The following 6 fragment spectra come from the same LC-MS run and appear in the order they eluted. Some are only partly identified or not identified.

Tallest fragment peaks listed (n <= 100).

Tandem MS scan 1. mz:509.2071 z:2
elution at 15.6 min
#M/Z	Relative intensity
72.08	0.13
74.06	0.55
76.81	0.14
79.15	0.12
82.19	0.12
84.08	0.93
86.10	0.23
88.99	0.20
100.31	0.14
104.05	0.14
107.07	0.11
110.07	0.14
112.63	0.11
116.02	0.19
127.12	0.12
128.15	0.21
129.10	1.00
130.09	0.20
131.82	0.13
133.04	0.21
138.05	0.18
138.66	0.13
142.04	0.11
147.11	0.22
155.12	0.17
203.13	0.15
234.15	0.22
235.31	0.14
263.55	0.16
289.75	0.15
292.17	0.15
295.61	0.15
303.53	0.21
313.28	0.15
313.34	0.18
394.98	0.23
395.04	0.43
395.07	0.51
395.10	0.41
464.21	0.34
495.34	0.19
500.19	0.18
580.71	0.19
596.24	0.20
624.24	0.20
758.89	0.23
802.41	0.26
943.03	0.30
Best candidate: RC[+57.0215]FC[+57.0215]C[+57.0215]SK
Confidence: low
Ions assigned:
84.08 Imm-K-NH3
129.10 y1-H2O
130.09 y1-NH3
133.04 Imm-C(cam)
147.11 y1
234.15 y2
464.21 b3
596.24 a4
624.24 b4

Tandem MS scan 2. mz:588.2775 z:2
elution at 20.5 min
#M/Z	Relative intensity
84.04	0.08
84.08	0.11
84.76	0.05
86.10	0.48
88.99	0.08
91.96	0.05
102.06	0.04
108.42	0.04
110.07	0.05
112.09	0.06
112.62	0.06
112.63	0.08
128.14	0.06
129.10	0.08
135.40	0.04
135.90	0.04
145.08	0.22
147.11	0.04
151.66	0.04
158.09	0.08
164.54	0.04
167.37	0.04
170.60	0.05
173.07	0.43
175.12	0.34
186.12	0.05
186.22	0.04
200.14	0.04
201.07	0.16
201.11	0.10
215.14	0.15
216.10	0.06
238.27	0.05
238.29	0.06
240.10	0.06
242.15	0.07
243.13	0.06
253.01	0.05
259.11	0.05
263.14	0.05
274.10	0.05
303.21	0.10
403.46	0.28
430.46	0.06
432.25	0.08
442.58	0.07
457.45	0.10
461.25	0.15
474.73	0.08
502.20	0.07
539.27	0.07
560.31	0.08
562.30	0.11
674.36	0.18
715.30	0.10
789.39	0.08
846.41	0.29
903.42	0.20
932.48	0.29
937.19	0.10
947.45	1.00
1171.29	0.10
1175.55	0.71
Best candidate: unknown

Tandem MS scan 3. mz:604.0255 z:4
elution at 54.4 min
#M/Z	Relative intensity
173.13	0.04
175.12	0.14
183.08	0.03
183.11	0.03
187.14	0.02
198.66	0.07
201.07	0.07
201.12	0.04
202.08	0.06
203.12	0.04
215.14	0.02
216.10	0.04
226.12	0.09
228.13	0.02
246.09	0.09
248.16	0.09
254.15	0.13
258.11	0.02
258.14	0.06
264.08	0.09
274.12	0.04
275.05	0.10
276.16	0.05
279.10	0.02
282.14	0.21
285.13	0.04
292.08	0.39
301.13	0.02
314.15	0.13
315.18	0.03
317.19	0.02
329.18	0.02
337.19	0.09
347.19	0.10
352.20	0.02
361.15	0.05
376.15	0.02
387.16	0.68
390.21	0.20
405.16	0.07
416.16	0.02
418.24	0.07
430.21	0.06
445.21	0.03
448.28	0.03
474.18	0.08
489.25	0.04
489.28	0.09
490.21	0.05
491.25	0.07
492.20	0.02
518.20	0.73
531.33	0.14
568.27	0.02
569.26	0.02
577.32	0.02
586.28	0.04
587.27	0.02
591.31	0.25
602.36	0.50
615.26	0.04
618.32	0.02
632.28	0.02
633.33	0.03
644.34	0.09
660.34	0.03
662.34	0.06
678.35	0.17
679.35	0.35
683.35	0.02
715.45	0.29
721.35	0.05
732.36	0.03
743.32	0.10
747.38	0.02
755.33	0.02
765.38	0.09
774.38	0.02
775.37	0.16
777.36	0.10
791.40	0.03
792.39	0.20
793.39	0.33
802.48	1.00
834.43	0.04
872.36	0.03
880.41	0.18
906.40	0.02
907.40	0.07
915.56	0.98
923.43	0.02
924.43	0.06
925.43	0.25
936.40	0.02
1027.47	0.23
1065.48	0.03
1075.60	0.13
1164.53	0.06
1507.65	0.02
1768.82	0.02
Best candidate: unknown

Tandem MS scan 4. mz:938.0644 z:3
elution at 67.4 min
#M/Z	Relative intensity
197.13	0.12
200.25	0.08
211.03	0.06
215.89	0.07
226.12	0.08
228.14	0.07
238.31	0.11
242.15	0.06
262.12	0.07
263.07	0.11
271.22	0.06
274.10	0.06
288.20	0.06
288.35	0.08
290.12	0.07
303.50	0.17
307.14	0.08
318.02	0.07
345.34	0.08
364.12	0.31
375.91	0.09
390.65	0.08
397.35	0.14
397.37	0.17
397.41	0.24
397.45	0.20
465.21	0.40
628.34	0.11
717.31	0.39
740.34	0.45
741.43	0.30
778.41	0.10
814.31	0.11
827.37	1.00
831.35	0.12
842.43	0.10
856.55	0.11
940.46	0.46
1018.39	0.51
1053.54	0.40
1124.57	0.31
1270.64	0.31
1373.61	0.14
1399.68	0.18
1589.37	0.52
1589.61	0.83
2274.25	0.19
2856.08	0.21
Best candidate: not identified

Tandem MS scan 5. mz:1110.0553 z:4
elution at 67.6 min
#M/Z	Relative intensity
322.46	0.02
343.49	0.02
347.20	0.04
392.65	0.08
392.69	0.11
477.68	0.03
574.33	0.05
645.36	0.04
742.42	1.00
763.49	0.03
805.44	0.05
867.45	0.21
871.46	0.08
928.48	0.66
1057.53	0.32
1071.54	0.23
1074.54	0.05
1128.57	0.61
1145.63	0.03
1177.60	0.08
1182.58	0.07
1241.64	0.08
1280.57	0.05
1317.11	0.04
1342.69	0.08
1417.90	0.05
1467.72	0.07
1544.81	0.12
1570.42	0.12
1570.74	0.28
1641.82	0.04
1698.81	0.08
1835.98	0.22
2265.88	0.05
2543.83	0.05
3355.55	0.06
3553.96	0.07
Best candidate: unknown

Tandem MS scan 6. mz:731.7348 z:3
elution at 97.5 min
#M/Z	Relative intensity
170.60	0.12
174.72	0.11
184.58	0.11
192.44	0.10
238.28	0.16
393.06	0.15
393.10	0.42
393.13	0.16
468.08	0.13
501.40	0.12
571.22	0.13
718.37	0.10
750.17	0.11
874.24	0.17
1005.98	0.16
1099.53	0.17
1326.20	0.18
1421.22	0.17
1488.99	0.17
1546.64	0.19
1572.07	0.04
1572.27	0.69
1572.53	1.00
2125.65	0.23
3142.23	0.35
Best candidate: none found

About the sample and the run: Source species: Schistosoma mansoni. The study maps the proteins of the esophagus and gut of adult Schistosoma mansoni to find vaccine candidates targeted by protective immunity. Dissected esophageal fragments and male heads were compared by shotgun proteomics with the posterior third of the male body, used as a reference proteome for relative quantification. Sample details: material: esophageal fragment; time: adult, 45 days after mouse infection. Proteolytic enzyme: trypsin.